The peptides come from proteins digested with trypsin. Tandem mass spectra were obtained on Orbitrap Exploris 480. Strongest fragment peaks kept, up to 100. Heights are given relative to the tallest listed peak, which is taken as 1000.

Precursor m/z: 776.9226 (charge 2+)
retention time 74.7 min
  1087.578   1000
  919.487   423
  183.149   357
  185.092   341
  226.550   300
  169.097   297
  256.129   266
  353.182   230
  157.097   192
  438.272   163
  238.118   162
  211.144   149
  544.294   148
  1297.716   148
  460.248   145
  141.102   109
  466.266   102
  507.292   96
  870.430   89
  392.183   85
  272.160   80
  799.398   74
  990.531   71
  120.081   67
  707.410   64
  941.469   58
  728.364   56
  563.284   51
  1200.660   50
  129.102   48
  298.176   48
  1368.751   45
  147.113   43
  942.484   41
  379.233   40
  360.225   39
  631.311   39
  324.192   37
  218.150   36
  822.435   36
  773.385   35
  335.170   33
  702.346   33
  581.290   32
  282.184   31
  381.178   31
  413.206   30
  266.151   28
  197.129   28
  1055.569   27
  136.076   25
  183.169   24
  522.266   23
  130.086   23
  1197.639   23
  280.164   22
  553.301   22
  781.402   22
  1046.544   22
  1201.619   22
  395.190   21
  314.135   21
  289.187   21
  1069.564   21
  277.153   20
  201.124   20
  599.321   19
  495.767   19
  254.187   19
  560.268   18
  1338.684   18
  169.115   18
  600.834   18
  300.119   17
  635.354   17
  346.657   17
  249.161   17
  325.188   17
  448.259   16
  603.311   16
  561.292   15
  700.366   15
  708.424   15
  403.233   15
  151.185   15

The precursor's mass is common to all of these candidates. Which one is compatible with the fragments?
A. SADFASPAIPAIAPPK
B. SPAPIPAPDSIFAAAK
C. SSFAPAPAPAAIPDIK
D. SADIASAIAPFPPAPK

SPAPIPAPDSIFAAAK (B). Series b and y, matched ions: 1 for A, 22 for B, 2 for C and 1 for D.

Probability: 0.99
Peak assignments: 1087.578 -> y(11)+ | 919.487 -> y(9)+ | 183.149 -> int. PI-CO | 185.092 -> b(2)+ | 169.097 -> int. PA | 256.129 -> b(3)+ | 353.182 -> b(4)+ | 157.097 -> a(2)+ | 438.272 -> a(5)+ | 238.118 -> b(3)-H2O+ | 211.144 -> int. PI | 544.294 -> y(11)++ | 1297.716 -> y(13)+ | 460.248 -> y(9)++ | 141.102 -> int. PA-CO | 466.266 -> b(5)+ | 507.292 -> y(5)+ | 272.160 -> y(3)-NH3+ | 990.531 -> y(10)+ | 120.081 -> F immonium | 707.410 -> y(7)+ | 1200.660 -> y(12)+ | 129.102 -> y(1)-H2O+ | 1368.751 -> y(14)+ | 147.113 -> y(1)+ | 379.233 -> int. PAPI | 360.225 -> y(4)+ | 631.311 -> int. PDSIFA | 218.150 -> y(2)+ | 822.435 -> y(8)+ | 335.170 -> b(4)-H2O+ | 581.290 -> int. PAPDSI | 381.178 -> int. PAPD | 413.206 -> int. PDSI | 266.151 -> int. PAP | 130.086 -> y(1)-NH3+ | 1046.544 -> b(11)+ | 289.187 -> y(3)+ | 1069.564 -> y(11)-H2O+ | 201.124 -> y(2)-NH3+ | 495.767 -> y(10)++ | 560.268 -> int. PDSIF | 600.834 -> y(12)++ | 300.119 -> int. PDS | 325.188 -> a(4)+ | 448.259 -> b(5)-H2O+ | 403.233 -> int. IFAA